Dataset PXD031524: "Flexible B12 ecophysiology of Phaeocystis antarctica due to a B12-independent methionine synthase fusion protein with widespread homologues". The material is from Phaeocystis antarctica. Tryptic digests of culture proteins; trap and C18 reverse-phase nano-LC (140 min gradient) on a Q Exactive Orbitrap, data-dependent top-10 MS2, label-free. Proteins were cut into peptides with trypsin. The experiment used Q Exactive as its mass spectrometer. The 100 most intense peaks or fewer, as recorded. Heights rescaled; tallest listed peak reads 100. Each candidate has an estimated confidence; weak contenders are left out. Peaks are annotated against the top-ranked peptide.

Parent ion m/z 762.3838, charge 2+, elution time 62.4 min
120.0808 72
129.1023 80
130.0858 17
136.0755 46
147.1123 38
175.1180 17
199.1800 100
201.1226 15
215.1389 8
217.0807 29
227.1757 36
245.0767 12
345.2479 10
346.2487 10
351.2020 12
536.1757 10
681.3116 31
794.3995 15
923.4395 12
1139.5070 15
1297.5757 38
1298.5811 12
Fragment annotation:
| m/z | ion |
|---|---|
| 120.0808 | imm. F |
| 129.1023 | y1-H2O |
| 130.0858 | y1-NH3 |
| 147.1123 | y1 |
| 199.1800 | a2 |
| 201.1226 | int(LS) |
| 217.0807 | int(SE) |
| 227.1757 | b2 |
| 351.2020 | y3 |
| 681.3116 | y6 |
| 794.3995 | y7 |
| 923.4395 | y8 |
| 1139.5070 | y10 |
| 1297.5757 | y12 |
| 1298.5811 | y12+i |
Peptide: LLSASEELSQDGFK
Probability: 99%
Modifications: none
Chemical formula: C66H106N16O25
Bond coverage: 7 of 13
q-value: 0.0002
From protein: Calnexin (PANT1444_LOCUS12933, A0A7S0EX73)
Organism: Phaeocystis antarctica
Measured neutral mass: 1522.753 Da
Order taken from the database: S3-A4, S5-E6, S9-D11, G12-F13